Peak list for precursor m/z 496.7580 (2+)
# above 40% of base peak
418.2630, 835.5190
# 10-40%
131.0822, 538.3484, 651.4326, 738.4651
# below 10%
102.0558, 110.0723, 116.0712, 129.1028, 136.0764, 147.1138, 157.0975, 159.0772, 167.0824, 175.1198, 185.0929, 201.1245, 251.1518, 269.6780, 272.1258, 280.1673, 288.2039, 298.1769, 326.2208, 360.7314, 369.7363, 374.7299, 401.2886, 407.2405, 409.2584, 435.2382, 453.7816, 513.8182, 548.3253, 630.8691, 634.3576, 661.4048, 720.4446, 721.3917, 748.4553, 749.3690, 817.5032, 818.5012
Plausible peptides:
- DGVSPYGLGK | 0.90
PTMs: none | Theoretical neutral mass: 991.4975 Da | Precursor error: +4.0 ppm | Intensity explained: 5% | Organism: Acididesulfobacillus acetoxydans | Order not fixed by the main ion series: D1-V3, P5-G9
Identified fragments:
147.1138: y1 +K
634.3576: y6
721.3917: y7 +S
272.1258: b3 +DGV
129.1028: y1-H2O
136.0764: Imm-Y

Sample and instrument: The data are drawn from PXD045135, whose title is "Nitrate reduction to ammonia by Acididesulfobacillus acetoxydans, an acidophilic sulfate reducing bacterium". Source species: Acididesulfobacillus acetoxydans. The sample: strain: DSM 29876; material: cells; medium: anoxic basal medium with glycerol and yeast extract; time: mid-exponential phase; treatment: nitrate as electron acceptor (20 mM nitrate). The protease here was trypsin. Data were collected with HCD fragmentation on Orbitrap Exploris 480.